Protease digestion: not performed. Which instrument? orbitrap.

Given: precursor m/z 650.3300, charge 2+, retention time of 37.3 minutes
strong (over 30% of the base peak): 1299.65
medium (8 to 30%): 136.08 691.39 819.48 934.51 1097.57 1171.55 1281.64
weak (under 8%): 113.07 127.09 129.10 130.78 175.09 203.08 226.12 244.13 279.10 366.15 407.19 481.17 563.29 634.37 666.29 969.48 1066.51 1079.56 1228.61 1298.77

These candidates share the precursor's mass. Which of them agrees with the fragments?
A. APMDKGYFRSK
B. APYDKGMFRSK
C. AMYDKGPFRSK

Option C.

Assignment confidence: 0.99
Interpreted peaks: 129.10 y1-H2O, 136.08 immonium Y, 175.09 a2, 203.08 b2, 244.13 internal DK, 279.10 internal YD, 366.15 b3, 407.19 internal YDK, 481.17 b4, 634.37 y5, 666.29 b6, 691.39 y6, 819.48 y7, 934.51 y8, 1066.51 b9, 1079.56 y9-H2O, 1097.57 y9, 1228.61 y10, 1299.65 precursor